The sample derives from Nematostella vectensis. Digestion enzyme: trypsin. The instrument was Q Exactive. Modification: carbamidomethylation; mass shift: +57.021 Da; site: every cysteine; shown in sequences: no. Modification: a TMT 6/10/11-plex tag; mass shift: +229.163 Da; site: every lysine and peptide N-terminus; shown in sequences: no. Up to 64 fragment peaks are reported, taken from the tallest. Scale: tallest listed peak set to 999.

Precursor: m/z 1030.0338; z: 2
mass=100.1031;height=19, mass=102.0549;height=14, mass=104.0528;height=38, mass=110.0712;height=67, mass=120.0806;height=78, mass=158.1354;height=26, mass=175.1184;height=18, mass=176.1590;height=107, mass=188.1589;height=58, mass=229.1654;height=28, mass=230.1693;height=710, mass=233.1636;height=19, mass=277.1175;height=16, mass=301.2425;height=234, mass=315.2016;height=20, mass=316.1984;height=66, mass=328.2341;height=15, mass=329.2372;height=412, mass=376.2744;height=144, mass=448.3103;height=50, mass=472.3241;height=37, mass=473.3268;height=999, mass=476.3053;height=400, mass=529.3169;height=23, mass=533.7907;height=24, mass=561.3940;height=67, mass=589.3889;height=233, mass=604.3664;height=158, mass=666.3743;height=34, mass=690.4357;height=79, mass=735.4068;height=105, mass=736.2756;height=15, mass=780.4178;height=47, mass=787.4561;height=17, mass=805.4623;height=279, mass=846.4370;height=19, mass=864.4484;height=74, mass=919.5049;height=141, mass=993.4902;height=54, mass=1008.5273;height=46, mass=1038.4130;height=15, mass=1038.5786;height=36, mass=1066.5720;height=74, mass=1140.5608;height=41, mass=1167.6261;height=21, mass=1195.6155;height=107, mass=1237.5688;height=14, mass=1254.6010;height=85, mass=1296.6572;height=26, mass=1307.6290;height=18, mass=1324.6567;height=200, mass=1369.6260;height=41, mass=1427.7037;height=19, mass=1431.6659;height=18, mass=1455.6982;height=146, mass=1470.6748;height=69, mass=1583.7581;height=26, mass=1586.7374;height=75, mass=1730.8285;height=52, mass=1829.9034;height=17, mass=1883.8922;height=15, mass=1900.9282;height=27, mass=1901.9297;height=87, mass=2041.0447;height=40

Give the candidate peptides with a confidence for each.
VFITDNFEEMMPK (prob. 99%)

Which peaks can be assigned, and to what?
ion	m/z
immonium E	102.0549
immonium M	104.0528
immonium F	120.0806
intact tag	230.1693
internal FE	277.1175
a(1)	301.2425
b(1)	329.2372
y(1)	376.2744
a(2)	448.3103
y(2)	473.3268
b(2)	476.3053
a(3)	561.3940
b(3)	589.3889
y(3)	604.3664
b(4)	690.4357
y(4)	735.4068
b(5)-H2O	787.4561
b(5)	805.4623
y(5)-H2O	846.4370
y(5)	864.4484
b(6)	919.5049
y(6)	993.4902
a(7)	1038.5786
b(7)	1066.5720
y(7)	1140.5608
a(8)	1167.6261
b(8)	1195.6155
y(8)-NH3	1237.5688
y(8)	1254.6010
a(9)	1296.6572
b(9)-NH3	1307.6290
b(9)	1324.6567
y(9)	1369.6260
a(10)	1427.7037
b(10)	1455.6982
y(10)	1470.6748
y(11)	1583.7581
b(11)	1586.7374
y(12)	1730.8285

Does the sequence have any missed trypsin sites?
No missed sites.

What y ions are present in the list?
y1, y2, y3, y4, y5, y6, y7, y8, y9, y10, y11 and y12.